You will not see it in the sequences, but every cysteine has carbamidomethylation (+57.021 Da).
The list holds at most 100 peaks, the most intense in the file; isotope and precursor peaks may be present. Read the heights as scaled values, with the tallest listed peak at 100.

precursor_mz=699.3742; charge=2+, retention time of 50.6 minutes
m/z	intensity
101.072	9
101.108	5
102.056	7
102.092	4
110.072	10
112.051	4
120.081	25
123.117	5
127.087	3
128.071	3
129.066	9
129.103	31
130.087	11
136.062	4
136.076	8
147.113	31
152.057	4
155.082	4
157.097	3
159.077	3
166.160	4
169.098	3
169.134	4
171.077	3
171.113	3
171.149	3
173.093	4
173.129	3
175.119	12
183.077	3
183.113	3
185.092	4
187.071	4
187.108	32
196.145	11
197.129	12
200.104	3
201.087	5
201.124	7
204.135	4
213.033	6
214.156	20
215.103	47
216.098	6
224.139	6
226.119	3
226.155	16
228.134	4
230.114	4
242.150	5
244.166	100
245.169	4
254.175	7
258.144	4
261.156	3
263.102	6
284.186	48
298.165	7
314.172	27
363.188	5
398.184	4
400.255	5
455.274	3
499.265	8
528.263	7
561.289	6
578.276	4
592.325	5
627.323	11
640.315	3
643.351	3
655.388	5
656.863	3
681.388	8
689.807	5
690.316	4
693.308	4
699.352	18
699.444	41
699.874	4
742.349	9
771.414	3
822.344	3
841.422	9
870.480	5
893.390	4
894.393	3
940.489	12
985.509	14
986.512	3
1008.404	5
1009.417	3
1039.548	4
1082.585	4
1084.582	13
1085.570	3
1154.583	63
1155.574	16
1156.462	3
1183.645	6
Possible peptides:
- DVVVDVQRQDPK, almost certain, 99%
Chemical formula: C59H100N18O21; Explained intensity: 46%; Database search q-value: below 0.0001; Protein: RNA helicase (ddx-19, Q22308); Position in protein: 600-611; Observed mass: 1396.734 Da; Order taken from the database: D1-V2, R8-Q9
Annotation: [(147.11, "y(1)"), (244.17, "y(2)"), (643.35, "y(5)"), (771.41, "y(6)"), (870.48, "y(7)"), (985.51, "y(8)"), (1084.58, "y(9)"), (1183.65, "y(10)"), (592.33, "y(10)++"), (215.10, "b(2)"), (314.17, "b(3)"), (528.26, "b(5)"), (1039.55, "b(9)"), (1154.58, "b(10)"), (129.10, "y(1)-H2O"), (130.09, "y(1)-NH3"), (226.16, "y(2)-H2O"), (187.11, "a(2)"), (228.13, "internal VQ"), (499.27, "internal DVQR"), (101.07, "Imm-Q"), (101.11, "Imm-K"), (245.17, "y(2) iso1"), (986.51, "y(8) iso1")]

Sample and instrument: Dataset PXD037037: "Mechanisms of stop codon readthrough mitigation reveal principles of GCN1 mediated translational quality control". The study's record names Caenorhabditis elegans and Homo sapiens. Cleaved with trypsin. Spectra were recorded on Q Exactive HF using HCD fragmentation.